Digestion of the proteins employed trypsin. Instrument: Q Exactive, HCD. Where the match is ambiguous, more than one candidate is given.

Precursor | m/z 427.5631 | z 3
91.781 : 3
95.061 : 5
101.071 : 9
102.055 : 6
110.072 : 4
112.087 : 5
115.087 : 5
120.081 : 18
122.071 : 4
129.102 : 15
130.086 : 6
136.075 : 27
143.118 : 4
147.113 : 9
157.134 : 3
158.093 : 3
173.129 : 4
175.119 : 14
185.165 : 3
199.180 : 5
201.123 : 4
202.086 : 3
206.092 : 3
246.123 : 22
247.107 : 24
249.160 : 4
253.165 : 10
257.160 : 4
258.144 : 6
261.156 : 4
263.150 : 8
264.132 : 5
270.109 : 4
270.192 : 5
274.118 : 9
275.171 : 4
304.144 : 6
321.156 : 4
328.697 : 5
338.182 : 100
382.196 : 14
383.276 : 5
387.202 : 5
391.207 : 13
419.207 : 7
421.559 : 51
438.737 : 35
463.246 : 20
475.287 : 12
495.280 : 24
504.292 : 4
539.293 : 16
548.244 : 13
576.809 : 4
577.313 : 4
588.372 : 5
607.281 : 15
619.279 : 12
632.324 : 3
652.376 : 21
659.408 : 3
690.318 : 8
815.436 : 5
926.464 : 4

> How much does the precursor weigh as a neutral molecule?
(m/z − 1.00728) × 3 = 1279.667 Da.

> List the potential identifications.
QYLLRPGDYR
Conf.: 99%

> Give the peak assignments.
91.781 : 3 ?
95.061 : 5 ?
101.071 : 9 a1
102.055 : 6 ?
110.072 : 4 ?
112.087 : 5 immonium R-NH3
115.087 : 5 ?
120.081 : 18 ?
122.071 : 4 ?
129.102 : 15 ?
130.086 : 6 ?
136.075 : 27 immonium Y
143.118 : 4 ?
147.113 : 9 ?
157.134 : 3 ?
158.093 : 3 y1-NH3
173.129 : 4 ?
175.119 : 14 y1
185.165 : 3 ?
199.180 : 5 ?
201.123 : 4 ?
202.086 : 3 ?
206.092 : 3 ?
246.123 : 22 ?
247.107 : 24 y4-NH3^2
249.160 : 4 ?
253.165 : 10 ?
257.160 : 4 ?
258.144 : 6 ?
261.156 : 4 ?
263.150 : 8 ?
264.132 : 5 a2
270.109 : 4 int PGD
270.192 : 5 int LR
274.118 : 9 b2-H2O
275.171 : 4 ?
304.144 : 6 y5^2
321.156 : 4 y2-NH3
328.697 : 5 b5-H2O^2
338.182 : 100 y2
382.196 : 14 y6^2
383.276 : 5 int LLR
387.202 : 5 b3-H2O
391.207 : 13 ?
419.207 : 7 ?
421.559 : 51 precursor-H2O^3
438.737 : 35 y7^2
463.246 : 20 b8-H2O^2
475.287 : 12 ?
495.280 : 24 y8^2
504.292 : 4 ?
539.293 : 16 ?
548.244 : 13 ?
576.809 : 4 y9^2
577.313 : 4 y9^2 13C
588.372 : 5 ?
607.281 : 15 y5
619.279 : 12 ?
632.324 : 3 ?
652.376 : 21 ?
659.408 : 3 ?
690.318 : 8 ?
815.436 : 5 ?
926.464 : 4 b8-NH3

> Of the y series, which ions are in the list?
y1, y2, y5, y6, y7, y8 and y9.

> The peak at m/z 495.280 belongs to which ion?
You are looking at y8^2 at m/z 495.280, which corresponds to the last 8 residues (LLRPGDYR), charge 2+.

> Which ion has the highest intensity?
The signal at m/z 338.182 corresponds to y2, namely the last 2 residues (YR), charge 1+.